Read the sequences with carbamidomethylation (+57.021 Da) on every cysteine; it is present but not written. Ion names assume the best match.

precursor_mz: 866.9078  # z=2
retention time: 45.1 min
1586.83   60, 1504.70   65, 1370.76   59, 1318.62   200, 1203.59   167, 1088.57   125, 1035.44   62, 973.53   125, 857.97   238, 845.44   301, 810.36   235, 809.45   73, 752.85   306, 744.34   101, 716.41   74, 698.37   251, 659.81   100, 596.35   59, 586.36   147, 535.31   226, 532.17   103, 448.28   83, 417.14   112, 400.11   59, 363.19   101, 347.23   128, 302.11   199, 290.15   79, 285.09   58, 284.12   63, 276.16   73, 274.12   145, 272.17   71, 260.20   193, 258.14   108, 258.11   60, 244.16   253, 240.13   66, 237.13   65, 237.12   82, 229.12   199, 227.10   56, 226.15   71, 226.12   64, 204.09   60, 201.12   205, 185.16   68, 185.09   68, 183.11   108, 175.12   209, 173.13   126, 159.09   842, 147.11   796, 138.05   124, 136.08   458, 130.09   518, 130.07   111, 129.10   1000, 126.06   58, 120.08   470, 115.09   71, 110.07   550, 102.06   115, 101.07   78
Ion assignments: 120.08 imm(F), 129.10 y1-H2O, 130.09 y1-NH3, 136.08 imm(Y), 147.11 y1, 159.09 imm(W), 201.12 a2, 229.12 b2, 260.20 y2, 274.12 int(DW-CO), 302.11 int(DW), 347.23 y3, 417.14 int(DWD), 448.28 y4, 532.17 int(DWDD), 535.31 y5, 659.81 y11++, 698.37 y6, 744.34 y12-NH3++, 752.85 y12++, 810.36 y13++, 845.44 y7, 973.53 y8, 1035.44 b8, 1088.57 y9, 1203.59 y10, 1318.62 y11, 1504.70 y12
Assignment: IDWDDDKFYSTSLK (prob. 99%)
PTMs: none | Chemical formula: C79H113N17O27 | Monoisotopic mass: 1731.7992 Da | Precursor mass error: +1.1 ppm | Intensity explained: 67% | Backbone bonds with an ion: 13 of 13 | Neutral mass: 1731.801 Da | Order taken from the database: none

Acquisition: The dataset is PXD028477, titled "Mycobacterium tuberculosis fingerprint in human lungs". The study's record names Homo sapiens and Mycobacterium tuberculosis H37Rv. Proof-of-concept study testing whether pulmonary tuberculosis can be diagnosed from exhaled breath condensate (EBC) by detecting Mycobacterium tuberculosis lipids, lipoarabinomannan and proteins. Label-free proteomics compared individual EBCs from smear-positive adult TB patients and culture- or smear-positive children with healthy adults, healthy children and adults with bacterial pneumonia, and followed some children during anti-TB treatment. The protease used was trypsin. Spectrometer: Q Exactive HF-X.